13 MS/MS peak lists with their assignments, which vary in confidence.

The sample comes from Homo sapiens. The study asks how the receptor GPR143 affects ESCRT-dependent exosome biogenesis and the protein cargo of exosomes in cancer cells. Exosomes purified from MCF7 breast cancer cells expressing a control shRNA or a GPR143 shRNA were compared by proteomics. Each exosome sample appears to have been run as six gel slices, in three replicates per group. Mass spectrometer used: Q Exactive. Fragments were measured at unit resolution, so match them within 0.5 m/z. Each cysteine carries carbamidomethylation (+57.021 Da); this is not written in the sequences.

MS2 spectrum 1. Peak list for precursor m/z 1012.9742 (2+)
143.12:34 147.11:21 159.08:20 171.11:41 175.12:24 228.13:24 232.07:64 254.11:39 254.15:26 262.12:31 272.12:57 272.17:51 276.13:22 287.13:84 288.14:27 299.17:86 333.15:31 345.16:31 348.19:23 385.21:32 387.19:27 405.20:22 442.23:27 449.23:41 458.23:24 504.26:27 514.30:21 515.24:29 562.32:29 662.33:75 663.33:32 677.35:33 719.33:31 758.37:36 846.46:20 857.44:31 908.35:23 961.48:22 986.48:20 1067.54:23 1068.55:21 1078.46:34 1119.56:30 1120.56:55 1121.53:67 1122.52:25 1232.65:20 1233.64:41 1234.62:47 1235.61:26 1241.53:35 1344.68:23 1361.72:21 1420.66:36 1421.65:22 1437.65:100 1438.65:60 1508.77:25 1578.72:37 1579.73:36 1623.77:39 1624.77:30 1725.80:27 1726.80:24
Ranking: unidentified

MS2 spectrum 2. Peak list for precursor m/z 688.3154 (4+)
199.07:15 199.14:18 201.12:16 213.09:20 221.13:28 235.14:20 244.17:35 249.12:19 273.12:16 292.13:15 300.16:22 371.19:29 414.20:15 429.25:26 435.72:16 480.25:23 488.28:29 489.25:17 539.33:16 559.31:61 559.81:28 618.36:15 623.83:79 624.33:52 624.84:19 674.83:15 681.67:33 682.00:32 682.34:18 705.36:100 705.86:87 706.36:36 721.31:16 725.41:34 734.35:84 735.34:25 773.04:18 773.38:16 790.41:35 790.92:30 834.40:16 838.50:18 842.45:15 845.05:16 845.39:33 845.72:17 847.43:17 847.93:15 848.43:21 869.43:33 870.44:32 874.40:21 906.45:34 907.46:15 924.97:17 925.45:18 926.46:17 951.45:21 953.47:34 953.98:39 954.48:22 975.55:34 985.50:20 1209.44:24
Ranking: unidentified

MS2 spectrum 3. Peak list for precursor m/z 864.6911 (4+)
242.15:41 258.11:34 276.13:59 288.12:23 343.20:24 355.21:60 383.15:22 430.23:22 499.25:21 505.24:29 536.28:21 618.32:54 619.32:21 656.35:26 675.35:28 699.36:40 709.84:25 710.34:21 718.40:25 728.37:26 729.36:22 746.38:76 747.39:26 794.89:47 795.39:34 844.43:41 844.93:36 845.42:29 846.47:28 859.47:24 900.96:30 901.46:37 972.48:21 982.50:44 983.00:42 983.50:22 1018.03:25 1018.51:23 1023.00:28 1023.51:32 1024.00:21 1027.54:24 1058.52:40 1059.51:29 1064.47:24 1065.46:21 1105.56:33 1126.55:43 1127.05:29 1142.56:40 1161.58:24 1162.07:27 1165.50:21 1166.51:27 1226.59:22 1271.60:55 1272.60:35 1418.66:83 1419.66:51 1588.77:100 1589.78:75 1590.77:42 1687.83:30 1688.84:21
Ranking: unassigned

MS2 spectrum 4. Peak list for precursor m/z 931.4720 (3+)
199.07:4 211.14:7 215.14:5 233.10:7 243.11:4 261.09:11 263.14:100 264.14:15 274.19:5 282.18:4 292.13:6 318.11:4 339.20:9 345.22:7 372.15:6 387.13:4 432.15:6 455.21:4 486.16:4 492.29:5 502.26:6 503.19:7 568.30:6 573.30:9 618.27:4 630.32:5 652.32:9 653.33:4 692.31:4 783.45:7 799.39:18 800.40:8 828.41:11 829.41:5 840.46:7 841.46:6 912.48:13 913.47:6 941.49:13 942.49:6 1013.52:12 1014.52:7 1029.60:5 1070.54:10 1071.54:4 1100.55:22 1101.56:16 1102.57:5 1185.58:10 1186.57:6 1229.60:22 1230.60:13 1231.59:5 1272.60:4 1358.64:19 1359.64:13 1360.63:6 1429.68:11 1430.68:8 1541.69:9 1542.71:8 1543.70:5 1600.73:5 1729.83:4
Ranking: no peptide assigned

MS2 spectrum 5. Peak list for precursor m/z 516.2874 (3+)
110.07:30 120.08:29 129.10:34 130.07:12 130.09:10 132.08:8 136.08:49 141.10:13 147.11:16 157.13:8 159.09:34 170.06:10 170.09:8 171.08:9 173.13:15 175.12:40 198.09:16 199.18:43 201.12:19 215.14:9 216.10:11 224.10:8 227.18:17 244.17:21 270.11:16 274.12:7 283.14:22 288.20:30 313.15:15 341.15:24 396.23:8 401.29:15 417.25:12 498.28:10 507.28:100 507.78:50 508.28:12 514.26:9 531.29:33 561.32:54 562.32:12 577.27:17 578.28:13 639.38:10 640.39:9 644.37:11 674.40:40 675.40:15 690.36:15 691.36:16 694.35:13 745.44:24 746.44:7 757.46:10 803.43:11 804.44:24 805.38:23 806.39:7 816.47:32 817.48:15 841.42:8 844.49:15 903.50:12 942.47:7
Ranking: unassigned

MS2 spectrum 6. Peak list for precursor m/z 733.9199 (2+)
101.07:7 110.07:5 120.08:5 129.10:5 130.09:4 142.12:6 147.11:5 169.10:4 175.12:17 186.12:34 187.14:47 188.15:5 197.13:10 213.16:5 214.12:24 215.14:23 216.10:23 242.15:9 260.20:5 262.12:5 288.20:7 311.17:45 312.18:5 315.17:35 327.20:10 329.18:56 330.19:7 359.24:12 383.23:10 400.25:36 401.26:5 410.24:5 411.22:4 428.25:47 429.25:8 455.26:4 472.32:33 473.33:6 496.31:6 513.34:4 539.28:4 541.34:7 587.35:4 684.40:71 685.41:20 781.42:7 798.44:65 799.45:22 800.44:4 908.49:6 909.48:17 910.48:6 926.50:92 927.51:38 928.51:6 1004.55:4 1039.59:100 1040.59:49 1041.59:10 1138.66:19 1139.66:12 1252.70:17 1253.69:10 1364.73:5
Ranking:
  SKLVLKEELLS[+79.9663]K	90%
What each peak is: y1 (147.11) | y7 (926.50) | y8 (1039.59) | y9 (1138.66) | b3 (329.18) | b4 (428.25) | b5 (541.34) | y1-18 (129.10) | y7-18 (908.49) | b3-18 (311.17) | b4-18 (410.24) | b7-17 (781.42) | b8-18 (909.48) | a5 (513.34) | b2 or y2-98 (216.10) | b7 or y6 (798.44) | b4 iso1 (429.25) | y9 iso1 (1139.66)

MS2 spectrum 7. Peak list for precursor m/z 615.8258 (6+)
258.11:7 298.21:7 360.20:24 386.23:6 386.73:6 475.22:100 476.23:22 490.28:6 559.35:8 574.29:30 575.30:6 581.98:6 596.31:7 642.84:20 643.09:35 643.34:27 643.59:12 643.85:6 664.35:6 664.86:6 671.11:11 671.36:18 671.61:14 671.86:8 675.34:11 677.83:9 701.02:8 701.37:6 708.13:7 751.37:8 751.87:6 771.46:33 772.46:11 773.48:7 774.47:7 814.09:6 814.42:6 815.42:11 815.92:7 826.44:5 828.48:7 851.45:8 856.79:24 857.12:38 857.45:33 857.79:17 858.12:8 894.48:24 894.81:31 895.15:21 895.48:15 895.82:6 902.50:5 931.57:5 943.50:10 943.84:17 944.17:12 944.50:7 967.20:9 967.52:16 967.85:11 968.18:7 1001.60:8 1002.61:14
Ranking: not identified

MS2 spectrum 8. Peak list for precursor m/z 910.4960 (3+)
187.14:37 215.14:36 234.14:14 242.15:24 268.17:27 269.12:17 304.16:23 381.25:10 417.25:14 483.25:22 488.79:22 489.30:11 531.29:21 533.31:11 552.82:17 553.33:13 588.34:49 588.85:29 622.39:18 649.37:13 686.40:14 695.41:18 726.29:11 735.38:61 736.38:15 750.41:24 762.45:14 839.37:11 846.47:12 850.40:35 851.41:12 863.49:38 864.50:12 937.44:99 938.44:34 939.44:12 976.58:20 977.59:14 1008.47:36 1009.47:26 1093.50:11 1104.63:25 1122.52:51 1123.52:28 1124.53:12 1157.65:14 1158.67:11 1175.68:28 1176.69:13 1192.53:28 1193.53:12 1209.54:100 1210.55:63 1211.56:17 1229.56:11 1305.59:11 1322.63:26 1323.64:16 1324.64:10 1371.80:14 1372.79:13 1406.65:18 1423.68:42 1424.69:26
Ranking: unknown

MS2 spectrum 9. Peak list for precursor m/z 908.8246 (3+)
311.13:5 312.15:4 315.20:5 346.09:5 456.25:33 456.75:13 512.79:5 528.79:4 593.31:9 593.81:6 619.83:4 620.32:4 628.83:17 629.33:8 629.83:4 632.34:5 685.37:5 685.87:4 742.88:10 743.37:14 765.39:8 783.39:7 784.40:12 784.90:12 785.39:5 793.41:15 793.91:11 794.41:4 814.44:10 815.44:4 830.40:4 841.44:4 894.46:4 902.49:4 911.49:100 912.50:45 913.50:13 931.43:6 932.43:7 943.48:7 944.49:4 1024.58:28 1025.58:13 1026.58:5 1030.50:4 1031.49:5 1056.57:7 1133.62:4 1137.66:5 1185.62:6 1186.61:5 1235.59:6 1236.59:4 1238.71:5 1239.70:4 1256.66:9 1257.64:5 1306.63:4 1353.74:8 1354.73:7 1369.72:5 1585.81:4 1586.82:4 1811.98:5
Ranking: unknown

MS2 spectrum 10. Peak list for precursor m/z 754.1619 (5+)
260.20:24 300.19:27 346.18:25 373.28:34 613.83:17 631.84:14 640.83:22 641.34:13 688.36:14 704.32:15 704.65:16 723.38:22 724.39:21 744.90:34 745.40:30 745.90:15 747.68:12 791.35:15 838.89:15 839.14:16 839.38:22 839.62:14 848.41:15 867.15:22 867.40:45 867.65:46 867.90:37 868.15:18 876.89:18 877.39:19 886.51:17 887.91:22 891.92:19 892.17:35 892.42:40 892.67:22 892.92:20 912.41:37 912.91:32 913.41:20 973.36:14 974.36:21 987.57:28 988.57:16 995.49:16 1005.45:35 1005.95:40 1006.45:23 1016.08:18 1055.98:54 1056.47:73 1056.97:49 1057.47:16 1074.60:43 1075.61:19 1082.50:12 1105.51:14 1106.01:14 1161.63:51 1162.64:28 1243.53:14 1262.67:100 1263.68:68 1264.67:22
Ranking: unidentified

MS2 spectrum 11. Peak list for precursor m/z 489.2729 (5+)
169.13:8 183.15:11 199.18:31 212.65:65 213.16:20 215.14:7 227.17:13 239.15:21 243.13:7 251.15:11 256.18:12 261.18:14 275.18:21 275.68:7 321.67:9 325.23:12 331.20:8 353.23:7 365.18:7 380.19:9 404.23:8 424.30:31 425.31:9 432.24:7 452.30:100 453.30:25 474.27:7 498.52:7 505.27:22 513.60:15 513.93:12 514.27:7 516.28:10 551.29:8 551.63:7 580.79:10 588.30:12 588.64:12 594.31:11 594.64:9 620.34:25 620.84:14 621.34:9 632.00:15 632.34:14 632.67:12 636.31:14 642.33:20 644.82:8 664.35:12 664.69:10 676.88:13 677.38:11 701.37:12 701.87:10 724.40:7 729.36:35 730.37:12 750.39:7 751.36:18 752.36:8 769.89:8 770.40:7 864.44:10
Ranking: no reliable match

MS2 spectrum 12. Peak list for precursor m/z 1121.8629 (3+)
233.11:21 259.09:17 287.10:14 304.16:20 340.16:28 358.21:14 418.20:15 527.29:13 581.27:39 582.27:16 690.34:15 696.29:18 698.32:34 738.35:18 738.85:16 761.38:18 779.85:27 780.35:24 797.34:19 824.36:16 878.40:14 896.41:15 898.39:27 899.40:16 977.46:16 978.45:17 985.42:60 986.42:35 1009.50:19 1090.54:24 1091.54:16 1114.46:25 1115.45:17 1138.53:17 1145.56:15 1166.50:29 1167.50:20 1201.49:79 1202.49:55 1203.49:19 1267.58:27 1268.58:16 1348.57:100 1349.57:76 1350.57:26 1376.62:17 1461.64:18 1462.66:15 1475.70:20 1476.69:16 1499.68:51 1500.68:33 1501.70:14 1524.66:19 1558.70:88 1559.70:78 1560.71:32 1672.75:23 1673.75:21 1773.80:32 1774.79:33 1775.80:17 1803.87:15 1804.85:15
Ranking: none found

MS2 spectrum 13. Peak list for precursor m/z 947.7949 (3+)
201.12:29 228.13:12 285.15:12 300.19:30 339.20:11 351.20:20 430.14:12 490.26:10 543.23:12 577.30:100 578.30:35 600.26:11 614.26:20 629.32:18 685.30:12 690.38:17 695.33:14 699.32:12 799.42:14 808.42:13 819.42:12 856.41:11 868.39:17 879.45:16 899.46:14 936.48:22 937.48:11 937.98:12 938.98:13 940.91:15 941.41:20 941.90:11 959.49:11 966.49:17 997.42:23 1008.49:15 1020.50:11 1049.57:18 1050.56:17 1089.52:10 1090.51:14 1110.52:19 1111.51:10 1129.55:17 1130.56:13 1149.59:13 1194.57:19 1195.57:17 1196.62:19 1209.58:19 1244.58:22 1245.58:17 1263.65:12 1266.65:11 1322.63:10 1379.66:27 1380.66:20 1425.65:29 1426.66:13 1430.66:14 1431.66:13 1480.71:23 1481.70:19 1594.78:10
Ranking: not identified